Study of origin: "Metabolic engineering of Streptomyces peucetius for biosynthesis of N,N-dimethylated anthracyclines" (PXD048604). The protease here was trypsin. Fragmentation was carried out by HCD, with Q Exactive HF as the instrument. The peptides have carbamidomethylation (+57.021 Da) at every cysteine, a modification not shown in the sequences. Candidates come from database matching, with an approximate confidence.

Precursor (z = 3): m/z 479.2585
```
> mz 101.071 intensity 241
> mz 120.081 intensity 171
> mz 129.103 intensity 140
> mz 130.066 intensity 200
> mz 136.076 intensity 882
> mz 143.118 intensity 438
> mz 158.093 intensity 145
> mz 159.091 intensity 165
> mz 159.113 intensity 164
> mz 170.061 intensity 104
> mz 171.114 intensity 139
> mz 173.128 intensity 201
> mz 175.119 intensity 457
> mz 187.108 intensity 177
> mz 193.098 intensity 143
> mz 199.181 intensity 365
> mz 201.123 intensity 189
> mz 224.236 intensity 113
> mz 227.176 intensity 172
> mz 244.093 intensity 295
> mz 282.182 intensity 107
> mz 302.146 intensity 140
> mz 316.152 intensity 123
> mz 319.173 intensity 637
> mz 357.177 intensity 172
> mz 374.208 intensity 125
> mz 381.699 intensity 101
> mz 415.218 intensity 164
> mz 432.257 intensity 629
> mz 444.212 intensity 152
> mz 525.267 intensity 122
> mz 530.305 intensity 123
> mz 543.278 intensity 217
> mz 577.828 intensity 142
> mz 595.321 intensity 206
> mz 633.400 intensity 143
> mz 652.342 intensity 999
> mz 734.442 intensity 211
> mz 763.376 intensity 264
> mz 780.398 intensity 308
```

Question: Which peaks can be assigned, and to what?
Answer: 175.12 is y_1; 319.17 is y_3; 432.26 is y_4; 595.32 is y_5; 652.34 is y_6; 780.40 is y_7; 187.11 is b_2; 415.22 is b_4; 543.28 is b_5; 158.09 is y_1-NH3; 302.15 is y_3-NH3; 763.38 is y_7-NH3; 381.70 is y_7-H2O^2; 282.18 is b_3-H2O; 525.27 is b_5-H2O; 159.11 is a_2; 143.12 is LG-CO internal; 171.11 is LG internal; 173.13 is SL-CO internal; 201.12 is SL internal; 244.09 is DQ internal; 316.15 is SLD internal; 357.18 is LDQ internal; 444.21 is SLDQ internal; 101.07 is imm Q; 136.08 is imm Y

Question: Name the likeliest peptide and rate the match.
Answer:
1. VSLDQIQGYLGSR | 99%

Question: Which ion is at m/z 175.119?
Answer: The signal at m/z 175.119 corresponds to y_1, namely the last residue (R), charge 1+.

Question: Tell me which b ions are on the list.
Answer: b2, b4 and b5.